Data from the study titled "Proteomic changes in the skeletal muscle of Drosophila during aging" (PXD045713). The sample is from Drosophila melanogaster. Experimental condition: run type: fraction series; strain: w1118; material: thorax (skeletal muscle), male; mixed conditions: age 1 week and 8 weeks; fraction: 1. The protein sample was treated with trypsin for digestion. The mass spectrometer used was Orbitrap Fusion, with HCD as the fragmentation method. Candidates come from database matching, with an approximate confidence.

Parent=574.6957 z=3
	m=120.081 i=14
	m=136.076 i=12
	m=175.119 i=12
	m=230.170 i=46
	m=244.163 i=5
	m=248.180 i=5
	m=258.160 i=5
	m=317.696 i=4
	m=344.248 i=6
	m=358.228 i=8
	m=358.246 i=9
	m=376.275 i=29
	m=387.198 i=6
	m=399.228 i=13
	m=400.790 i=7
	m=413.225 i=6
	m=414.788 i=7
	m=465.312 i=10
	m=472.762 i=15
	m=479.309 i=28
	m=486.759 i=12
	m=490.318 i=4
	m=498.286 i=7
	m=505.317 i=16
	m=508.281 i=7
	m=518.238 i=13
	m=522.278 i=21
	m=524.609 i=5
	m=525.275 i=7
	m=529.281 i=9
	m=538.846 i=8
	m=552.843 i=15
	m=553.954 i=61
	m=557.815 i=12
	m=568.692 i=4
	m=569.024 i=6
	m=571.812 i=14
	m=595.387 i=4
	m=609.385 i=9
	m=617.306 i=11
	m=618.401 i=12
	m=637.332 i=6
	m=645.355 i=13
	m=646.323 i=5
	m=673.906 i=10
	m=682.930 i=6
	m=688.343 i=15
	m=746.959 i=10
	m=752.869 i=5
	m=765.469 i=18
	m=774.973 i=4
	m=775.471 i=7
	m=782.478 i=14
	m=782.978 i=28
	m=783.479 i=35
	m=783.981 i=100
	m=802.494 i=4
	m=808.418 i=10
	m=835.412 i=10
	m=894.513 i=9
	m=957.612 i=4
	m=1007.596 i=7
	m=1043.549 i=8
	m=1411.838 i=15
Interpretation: (+229.16)-QK(+229.16)LEFLEK(+229.16), confident
PTMs: a TMT 6/10/11-plex tag on the N-terminus, a TMT 6/10/11-plex tag on K2 and a TMT 6/10/11-plex tag on K8
Chemical formula: C72[13C]12H139N14[15N]3O20
Explained intensity: 30%
Bonds covered: 7 of 7
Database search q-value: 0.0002
Neutral mass: 1721.065 Da
Ions assigned:
y1	376.28
y2	505.32
y3	618.40
y4	765.47
y5	894.51
y6	1007.60
y7++	682.93
b1	358.23
b2++	358.25
b3++	414.79
b4	957.61
b4++	479.31
b5++	552.84
b6++	609.39
b7++	673.91
precursor-H2O+++	568.69
precursor-NH3+++	569.02
immonium F	120.08
whole tag	230.17